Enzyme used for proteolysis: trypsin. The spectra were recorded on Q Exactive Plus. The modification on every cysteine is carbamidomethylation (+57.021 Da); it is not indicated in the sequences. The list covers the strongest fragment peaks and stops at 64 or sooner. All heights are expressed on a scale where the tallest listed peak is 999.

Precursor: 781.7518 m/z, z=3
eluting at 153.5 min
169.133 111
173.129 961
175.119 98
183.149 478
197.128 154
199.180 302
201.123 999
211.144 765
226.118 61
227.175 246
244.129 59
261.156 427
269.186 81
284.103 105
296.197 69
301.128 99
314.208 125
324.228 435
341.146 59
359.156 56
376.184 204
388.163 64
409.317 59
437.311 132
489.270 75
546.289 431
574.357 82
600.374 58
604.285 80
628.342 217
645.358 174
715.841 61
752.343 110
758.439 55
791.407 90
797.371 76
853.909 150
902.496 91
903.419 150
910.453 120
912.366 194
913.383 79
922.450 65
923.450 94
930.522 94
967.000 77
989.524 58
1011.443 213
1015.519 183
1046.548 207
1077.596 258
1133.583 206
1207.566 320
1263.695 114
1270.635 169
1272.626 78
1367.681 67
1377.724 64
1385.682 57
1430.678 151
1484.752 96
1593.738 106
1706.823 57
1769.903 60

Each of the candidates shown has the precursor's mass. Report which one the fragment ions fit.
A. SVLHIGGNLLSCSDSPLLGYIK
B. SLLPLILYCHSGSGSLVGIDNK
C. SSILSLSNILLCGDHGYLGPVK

Choice B, SLLPLILYCHSGSGSLVGIDNK. Matched b and y ion counts: 0 for A, 22 for B and 0 for C.

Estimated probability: 99%
Peak identities: 261.156 y2, 376.184 y3, 489.270 y4, 546.289 y5, 645.358 y6, 758.439 y7, 902.496 y9, 989.524 y10, 1046.548 y11, 1133.583 y12, 1270.635 y13, 1430.678 y14, 715.841 y14(2+), 1593.738 y15, 797.371 y15(2+), 1706.823 y16, 853.909 y16(2+), 910.453 y17(2+), 967.000 y18(2+), 1015.519 y19(2+), 201.123 b2, 314.208 b3, 244.129 y2-NH3, 359.156 y3-NH3, 296.197 b3-H2O, 173.129 a2, 183.149 int(LP-CO), 199.180 int(LL-CO), 211.144 int(LP), 227.175 int(LL), 324.228 int(LLP), 437.311 int(LLPL), 600.374 int(PLILY)